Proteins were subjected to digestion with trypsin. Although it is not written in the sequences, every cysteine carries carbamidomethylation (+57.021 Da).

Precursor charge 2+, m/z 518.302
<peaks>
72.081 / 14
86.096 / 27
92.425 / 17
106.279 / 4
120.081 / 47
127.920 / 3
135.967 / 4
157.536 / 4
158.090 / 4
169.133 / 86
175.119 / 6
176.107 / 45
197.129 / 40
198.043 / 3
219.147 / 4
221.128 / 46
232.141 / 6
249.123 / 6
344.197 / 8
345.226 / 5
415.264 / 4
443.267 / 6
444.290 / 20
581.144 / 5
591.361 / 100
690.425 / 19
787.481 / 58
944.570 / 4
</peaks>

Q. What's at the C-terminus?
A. The residue is arginine (R).

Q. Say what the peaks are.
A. {"y1": 175.119, "y2": 232.141, "y3": 345.226, "y4": 444.290, "y5": 591.361, "y6": 690.425, "y7": 787.481, "b2": 249.123, "y1-NH3": 158.090, "a2": 221.128, "int PV-CO": 169.133, "int PV": 197.129, "int PVF": 344.197, "int PVFV": 443.267, "Imm-V": 72.081, "Imm-L/I": 86.096, "Imm-F": 120.081}

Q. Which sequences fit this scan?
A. FTPVFVIGR (99%)

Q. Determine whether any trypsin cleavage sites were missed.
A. Missed cleavages: none.

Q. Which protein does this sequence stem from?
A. Citrate synthase (gltA, P56062, Helicobacter pylori), residues 389 to 397.

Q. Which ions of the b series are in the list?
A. b2.

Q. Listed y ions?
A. y1, y2, y3, y4, y5, y6 and y7.